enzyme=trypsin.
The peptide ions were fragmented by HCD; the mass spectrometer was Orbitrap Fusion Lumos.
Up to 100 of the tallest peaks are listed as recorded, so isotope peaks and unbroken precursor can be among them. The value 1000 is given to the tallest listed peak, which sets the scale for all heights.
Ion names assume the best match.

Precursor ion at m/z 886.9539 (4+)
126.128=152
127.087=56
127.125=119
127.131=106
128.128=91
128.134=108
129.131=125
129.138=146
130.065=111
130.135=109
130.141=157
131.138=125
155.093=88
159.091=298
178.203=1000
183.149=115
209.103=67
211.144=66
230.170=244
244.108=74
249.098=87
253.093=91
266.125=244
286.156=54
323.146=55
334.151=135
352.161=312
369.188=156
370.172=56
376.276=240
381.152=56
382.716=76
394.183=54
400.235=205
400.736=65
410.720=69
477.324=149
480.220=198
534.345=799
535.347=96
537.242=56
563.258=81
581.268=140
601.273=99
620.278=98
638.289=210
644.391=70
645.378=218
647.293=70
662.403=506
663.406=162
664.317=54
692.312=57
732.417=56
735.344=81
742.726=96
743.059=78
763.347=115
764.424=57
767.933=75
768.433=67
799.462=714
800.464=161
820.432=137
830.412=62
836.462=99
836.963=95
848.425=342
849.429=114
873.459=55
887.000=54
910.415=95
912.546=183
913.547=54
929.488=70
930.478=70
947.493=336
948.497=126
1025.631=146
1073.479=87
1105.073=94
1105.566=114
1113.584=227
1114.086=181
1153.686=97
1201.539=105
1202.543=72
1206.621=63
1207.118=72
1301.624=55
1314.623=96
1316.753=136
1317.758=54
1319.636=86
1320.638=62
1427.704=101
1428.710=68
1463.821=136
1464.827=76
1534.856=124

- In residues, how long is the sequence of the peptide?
  Residues: 30.

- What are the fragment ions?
  534.35 y3, 799.46 y5, 662.40 y4, 848.43 b8, 947.49 b9, 352.16 b3, 159.09 immonium W, 266.13 int. HQ, 230.17 tag ion, 376.28 y1, 1113.58 y18^2+, 645.38 y4-NH3, 638.29 b6, 400.24 y5^2+, 480.22 b4, 912.55 y6, 1114.09 y18^2+ iso1, 663.41 y4 iso1, 800.46 y5 iso1, 130.14 reporter ion, 126.13 reporter ion, 477.32 y2, 129.14 reporter ion, 1025.63 y7, 581.27 b5, 820.43 a8, 1463.82 y10, 1316.75 y9, 334.15 b3-H2O, 948.50 b9 iso1, 129.13 reporter ion, 131.14 reporter ion, 1534.86 y11, 127.13 reporter ion, 183.15 int. PI-CO, 849.43 b8 iso1, 1105.57 y18-NH3^2+ iso1, 130.14 reporter ion, 128.13 reporter ion, 127.13 reporter ion, 836.46 y12^2+, 620.28 b6-H2O, 1153.69 y8, 742.73 y18^3+, 535.35 y3 iso1, 836.96 y12^2+ iso1, 1105.07 y18-NH3^2+, 253.09 int. DH, 128.13 reporter ion, 1319.64 b12, 563.26 b5-H2O, 735.34 b7, 743.06 y18^3+ iso1, 1464.83 y10 iso1, 767.93 y11^2+, 244.11 int. WG, 1207.12 y20^2+ iso1, 644.39 y4-H2O, 929.49 b9-H2O, 209.10 int. HA, 768.43 y11^2+ iso1, 211.14 int. PI, 400.74 y5^2+ iso1, 1206.62 y20^2+, 830.41 b8-H2O, 1320.64 b12 iso1, 732.42 y10^2+, 381.15 int. DHQ, 370.17 int. PGTN, 1301.62 b12-H2O, 323.15 int. GQH, 394.18 int. GQHA, 913.55 y6 iso1, 1317.76 y9 iso1, 286.16 int. VW

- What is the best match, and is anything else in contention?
  VDHQTGPIVWGEPGTNGQHAFYQLIHQGTK[TMT6plex], 0.99

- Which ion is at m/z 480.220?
  m/z 480.220 is identified as b4, representing the first 4 residues (VDHQ), charge 1+.

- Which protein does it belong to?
  Glucose-6-phosphate isomerase (Gpi, P06745), residues 371 to 400.

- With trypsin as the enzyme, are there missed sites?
  No missed cleavages.

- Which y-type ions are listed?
  y1, y2, y3, y4, y5, y6, y7, y8, y9, y10, y11, y12, y18 and y20.